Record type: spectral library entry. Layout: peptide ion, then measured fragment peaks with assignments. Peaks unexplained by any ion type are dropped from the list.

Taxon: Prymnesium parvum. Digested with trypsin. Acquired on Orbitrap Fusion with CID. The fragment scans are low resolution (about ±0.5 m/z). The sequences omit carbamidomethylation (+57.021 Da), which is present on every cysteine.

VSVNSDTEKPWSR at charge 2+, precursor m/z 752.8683
448.31 5 y3
545.31 100 y4
602.34 8 b6
610.30 14 y10²⁺
659.81 14 y11²⁺
673.40 40 y5
703.36 48 b7
743.96 98 parent-H2O²⁺
802.45 8 y6
814.43 10 b8-H2O
832.51 19 b8
903.55 22 y7
960.52 11 b9
1018.53 16 y8
1105.45 11 y9
1219.61 16 y10
1330.72 5 b12
Reliability: 0.99

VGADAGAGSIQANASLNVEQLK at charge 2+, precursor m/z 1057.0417
598.41 22 y5-H2O
599.39 27 b8
730.54 33 y6
781.36 29 b10-H2O
843.40 29 y7
930.57 40 y8
980.58 21 b12-H2O
1001.66 86 y9
1048.08 42 parent-H2O²⁺
1115.83 26 y10
1183.78 23 b14
1186.66 74 y11
1297.77 27 y12-NH3
1314.65 100 y12
1383.78 26 b16
1514.85 29 y14
1572.02 56 y15
1578.89 21 b18-H2O
1699.71 39 y17
Reliability: 0.99

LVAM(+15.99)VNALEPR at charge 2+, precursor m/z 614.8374
185.21 9 a2
272.16 91 y2
284.18 14 b3
401.31 100 y3
508.77 66 y9²⁺
514.32 25 y4
530.24 35 b5
585.30 19 y5
605.78 80 parent-H2O²⁺
699.43 43 y6
798.45 38 y7
799.37 15 y7 iso1
828.47 41 b8
945.49 17 y8
957.56 86 b9
1016.52 63 y9
Reliability: 0.99

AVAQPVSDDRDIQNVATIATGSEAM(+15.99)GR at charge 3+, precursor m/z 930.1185
370.15 4 b4
379.18 8 y3
450.22 18 y4
579.28 17 y5
666.27 34 y6
697.41 3 y14²⁺
705.32 7 y7-H2O
723.35 100 y7
724.29 17 y7 iso1
755.41 9 b14²⁺
805.07 39 b15²⁺
824.40 63 y8
825.45 11 y8 iso1
840.38 12 b16²⁺
877.38 23 y9-H2O
881.98 19 b17-H2O²⁺
890.96 23 b17²⁺
895.41 74 y9
896.37 11 y9 iso1
938.52 16 b18-H2O²⁺
947.50 15 b18²⁺
974.10 18 b19-H2O²⁺
982.99 30 b19²⁺
990.50 5 y10-H2O
1008.50 15 y10
1024.53 17 b20-H2O²⁺
1033.52 43 b20²⁺
1053.03 15 b21-H2O²⁺
1062.07 13 b21²⁺
1091.51 3 y11-H2O
1105.53 7 b22²⁺
1109.51 20 y11
1110.48 4 y11 iso1
1162.50 12 y12-H2O
1170.09 12 b23²⁺
1180.63 24 y12
1201.09 8 y23-H2O²⁺
1205.64 14 b24²⁺
1210.14 27 y23²⁺
1267.70 4 b12
1279.09 19 b25²⁺
1279.58 8 y13
1393.71 5 y14
1395.76 3 b13
1608.83 5 b15
Reliability: 0.99

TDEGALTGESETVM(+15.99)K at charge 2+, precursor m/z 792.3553
294.17 12 y2
346.20 5 b3
385.07 5 b4-H2O
393.25 9 y3
456.16 17 b5-H2O
474.19 12 b5
494.24 12 y4
559.25 14 a6
569.23 18 b6-H2O
587.37 17 b6
623.38 10 y5
670.24 23 b7-H2O
684.33 13 y13²⁺
688.31 21 b7
727.32 6 b8-H2O
745.27 6 b8
783.34 40 parent-H2O²⁺
839.35 20 y7
856.38 6 b9-H2O
878.40 5 y8-H2O
896.45 100 y8
897.46 37 y8 iso1
997.48 59 y9
1072.41 6 b11-H2O
1090.59 5 b11
1110.58 40 y10
1111.62 14 y10 iso1
1181.58 9 y11
1272.52 10 b13-H2O
1437.57 9 b14
Reliability: 0.99